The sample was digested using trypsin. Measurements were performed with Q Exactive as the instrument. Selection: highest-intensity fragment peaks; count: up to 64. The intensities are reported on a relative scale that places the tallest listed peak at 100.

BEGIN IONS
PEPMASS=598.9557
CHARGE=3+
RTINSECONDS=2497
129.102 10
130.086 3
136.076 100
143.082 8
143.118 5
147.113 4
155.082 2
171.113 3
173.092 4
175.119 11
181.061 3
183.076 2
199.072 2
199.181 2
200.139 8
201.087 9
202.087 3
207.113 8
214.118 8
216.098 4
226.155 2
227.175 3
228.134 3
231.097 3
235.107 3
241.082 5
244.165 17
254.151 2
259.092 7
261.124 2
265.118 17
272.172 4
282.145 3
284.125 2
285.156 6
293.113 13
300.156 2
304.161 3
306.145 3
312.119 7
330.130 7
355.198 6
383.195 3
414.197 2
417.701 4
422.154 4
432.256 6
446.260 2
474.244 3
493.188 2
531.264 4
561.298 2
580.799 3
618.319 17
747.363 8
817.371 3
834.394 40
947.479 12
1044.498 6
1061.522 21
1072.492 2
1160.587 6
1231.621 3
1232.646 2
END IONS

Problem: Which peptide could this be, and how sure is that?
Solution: {"AAYEEAVNISEGEKER": "very high, 99%"}

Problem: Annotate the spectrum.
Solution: 136.076 = imm. Y; 143.082 = b2+; 143.118 = int(AV-CO); 171.113 = int(AV); 173.092 = int(EA-CO); 175.119 = y1+; 183.076 = int(EA-H2O); 200.139 = int(NI-CO); 201.087 = int(EA); 207.113 = int(AY-CO); 214.118 = int(VN); 228.134 = int(NI); 231.097 = int(EE-CO); 235.107 = int(AY); 241.082 = int(EE-H2O); 259.092 = int(EE); 265.118 = int(YE-CO); 282.145 = int(EAV-H2O); 285.156 = int(AVN); 293.113 = int(YE); 300.156 = int(EAV); 304.161 = y2+; 306.145 = b3+; 312.119 = int(EEA-H2O); 330.130 = int(EEA); 414.197 = int(EAVN); 417.701 = y7++; 422.154 = int(YEE); 432.256 = y3+; 474.244 = y8++; 531.264 = y9++; 561.298 = y4+; 580.799 = y10++; 618.319 = y5+; 747.363 = y6+; 817.371 = y7-NH3+; 834.394 = y7+; 947.479 = y8+; 1044.498 = y9-NH3+; 1061.522 = y9+; 1160.587 = y10+; 1231.621 = y11+

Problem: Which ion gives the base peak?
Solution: Assignment for m/z 136.076: imm. Y, i.e. the immonium ion of tyrosine.

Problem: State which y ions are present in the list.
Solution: y1, y2, y3, y4, y5, y6, y7, y8, y9, y10 and y11.